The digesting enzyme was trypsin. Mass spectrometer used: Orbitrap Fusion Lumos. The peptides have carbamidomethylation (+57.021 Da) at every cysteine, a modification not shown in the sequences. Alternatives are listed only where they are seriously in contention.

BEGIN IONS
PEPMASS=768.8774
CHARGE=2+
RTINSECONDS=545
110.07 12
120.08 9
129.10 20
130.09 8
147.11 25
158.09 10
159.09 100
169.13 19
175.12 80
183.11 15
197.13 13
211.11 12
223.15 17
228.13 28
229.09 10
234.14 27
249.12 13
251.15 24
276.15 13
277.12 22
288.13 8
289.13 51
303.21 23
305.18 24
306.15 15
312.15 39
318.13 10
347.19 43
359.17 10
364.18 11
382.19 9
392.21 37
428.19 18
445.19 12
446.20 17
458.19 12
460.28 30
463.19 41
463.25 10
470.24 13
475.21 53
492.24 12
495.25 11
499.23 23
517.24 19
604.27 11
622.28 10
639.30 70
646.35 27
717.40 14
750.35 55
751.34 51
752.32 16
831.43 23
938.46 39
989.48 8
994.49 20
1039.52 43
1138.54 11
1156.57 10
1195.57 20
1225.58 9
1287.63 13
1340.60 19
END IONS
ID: LNNGGSYNAWIAEK
ID confidence: almost certain, 99%
Chemical formula: C68H101N19O22
Theoretical neutral mass: 1535.7369 Da
Cleavages seen: 11 of 13
Residues whose order the peaks leave open: L1-N2, G5-S6
What each peak is: y1-H2O (129.10); y1-NH3 (130.09); y1 (147.11); Imm-W (159.09); b2-NH3 (211.11); b2 (228.13); internal-NGG (229.09); y2 (276.15); y3 (347.19); y4 (460.28); y5 (646.35); y6 (717.40); y7 (831.43); y8 (994.49); y10 (1138.54); y11 (1195.57)